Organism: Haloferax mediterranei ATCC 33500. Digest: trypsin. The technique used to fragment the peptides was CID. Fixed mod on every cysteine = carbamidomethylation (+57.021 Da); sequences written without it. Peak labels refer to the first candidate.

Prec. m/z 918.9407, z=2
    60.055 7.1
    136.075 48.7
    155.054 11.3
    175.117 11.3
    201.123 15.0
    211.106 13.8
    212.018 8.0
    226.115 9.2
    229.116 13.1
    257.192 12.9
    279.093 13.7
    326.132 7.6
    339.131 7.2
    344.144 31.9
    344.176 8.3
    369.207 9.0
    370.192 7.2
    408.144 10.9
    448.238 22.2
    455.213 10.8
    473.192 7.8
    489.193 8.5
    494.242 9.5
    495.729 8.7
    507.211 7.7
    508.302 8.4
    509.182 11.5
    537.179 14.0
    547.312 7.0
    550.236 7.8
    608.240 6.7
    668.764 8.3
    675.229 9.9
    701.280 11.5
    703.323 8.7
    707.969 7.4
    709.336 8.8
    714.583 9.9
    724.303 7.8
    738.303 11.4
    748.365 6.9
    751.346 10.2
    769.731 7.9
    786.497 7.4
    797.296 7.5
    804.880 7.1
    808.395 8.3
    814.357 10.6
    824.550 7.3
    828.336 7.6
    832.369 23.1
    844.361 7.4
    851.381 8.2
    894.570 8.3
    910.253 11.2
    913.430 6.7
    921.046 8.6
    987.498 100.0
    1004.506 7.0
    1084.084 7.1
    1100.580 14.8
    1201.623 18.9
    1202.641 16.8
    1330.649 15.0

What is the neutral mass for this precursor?
The expression (m/z − 1.00728) × 2 evaluates to 1835.867 Da.

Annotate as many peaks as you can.
imm(Y) 136.075, a2+ 201.123, b2-H2O+ 211.106, b2+ 229.116, b3-H2O+ 326.132, b3+ 344.144, y4+ 448.238, b4-H2O+ 489.193, y9++ 494.242, b4+ 507.211, int DYET 509.182, y5+ 547.312, y14++ 804.880, b7-H2O+ 832.369, y9+ 987.498, y10+ 1100.580, y11+ 1201.623, y12+ 1330.649

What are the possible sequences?
EVDYETLPDDIVEATK
Probability correct: 0.99

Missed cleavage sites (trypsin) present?
Zero.

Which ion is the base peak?
Ion y9+ is the peak at m/z 987.498: the last 9 residues (PDDIVEATK), charge 1+.